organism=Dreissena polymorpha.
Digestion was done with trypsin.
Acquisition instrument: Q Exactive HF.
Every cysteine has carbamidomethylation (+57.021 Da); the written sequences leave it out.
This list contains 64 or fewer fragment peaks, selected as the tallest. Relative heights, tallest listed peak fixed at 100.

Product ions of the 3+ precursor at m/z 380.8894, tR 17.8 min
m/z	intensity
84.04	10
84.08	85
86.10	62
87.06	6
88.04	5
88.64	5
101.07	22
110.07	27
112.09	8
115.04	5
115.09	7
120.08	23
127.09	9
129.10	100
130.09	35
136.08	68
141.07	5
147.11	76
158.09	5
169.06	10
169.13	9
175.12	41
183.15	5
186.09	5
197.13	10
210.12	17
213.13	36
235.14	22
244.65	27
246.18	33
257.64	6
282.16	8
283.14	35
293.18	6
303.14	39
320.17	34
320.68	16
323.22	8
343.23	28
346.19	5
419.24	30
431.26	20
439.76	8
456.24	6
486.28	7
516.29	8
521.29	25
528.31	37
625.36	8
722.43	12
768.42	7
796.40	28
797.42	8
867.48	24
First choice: VYRPPPGQVK, probability 99%
Modified residues: none
Chemical formula: C53H85N15O13
Calculated monoisotopic mass: 1139.6451 Da
Precursor error: +1.1 ppm
Share of listed intensity explained: 55%
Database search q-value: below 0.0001
Source protein: Regulator of G-protein signaling 7 (DPMN_034342, A0A9D4M6N8)
Organism: Dreissena polymorpha
Observed mass: 1139.646 Da
Residues whose order the peaks leave open: G7-Q8
Peak assignments:
ion	m/z
y1-H2O	129.10
immonium K-NH3	84.08
y1	147.11
immonium Y	136.08
y5	528.31
int(PGQ)	283.14
y1-NH3	130.09
y2	246.18
b3	419.24
y9(2+)	521.29
immonium Q	101.07
a2	235.14
y4	431.26
b3(2+)	210.12
y7	722.43
immonium Q-NH3	84.04
immonium R-NH3	112.09
b4	516.29
y8(2+)	439.76
y6	625.36